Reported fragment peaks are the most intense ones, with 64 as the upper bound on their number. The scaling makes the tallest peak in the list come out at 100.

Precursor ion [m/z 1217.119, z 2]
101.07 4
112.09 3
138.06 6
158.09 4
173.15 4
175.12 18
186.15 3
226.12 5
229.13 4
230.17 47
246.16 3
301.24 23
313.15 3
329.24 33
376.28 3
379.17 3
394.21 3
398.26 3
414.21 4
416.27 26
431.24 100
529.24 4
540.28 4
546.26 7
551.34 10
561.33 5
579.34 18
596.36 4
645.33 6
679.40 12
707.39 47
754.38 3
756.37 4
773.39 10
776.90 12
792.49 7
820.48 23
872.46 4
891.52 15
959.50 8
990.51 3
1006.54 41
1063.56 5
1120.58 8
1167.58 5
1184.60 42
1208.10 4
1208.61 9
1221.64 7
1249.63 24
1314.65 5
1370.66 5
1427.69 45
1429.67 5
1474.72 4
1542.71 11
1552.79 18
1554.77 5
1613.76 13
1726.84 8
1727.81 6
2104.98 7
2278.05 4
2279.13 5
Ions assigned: Imm-Q (101.07), Imm-R-NH3 (112.09), y1-NH3 (158.09), y1 (175.12), PQ internal (226.12), y2-NH3 (229.13), whole tag (230.17), y2 (246.16), a1 (301.24), b1 (329.24), b2-H2O (398.26), y4-NH3 (414.21), b2 (416.27), y4 (431.24), y5-NH3 (529.24), PQSVQ internal (540.28), y5 (546.26), a3 (551.34), b3-H2O (561.33), b3 (579.34), y6 (645.33), a4 (679.40), b4 (707.39), y7-NH3 (756.37), y7 (773.39), a5 (792.49), b5 (820.48), y8 (872.46), b6 (891.52), y9 (959.50), b7 (1006.54), b8 (1063.56), b9 (1120.58), y11-NH3 (1167.58), y11 (1184.60), precursor-H2O^2 (1208.10), precursor-NH3^2 (1208.61), a10 (1221.64), b10 (1249.63), y13 (1370.66), y14 (1427.69), y15 (1542.71), y16 (1613.76), y17 (1726.84), y20 (2104.98)
Top hit: [+229.1629]-VSYQLADGGEPQSVQVDGQAR
Conf.: firm, 99%
Could also be: none in contention
Chemical formula: C100[13C]4H166N29[15N]O37
Monoisotopic mass: 2432.2135 Da
Bond coverage: 18 of 20
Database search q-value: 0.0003
Source protein: Tenascin-X (TNXB, P22105)
Location: 3788-3808
Organism: Homo sapiens
Observed mass: 2432.223 Da
Residues whose order the peaks leave open: P11-Q12, G18-Q19

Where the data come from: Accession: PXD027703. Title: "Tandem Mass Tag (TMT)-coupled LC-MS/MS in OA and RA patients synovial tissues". In terms of species, the sample is from Homo sapiens. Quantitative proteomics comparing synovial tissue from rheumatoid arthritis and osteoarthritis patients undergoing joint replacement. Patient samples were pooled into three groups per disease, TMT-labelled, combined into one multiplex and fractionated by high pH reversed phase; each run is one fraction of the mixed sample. Proteins were digested with trypsin. Data were collected with HCD fragmentation on Q Exactive.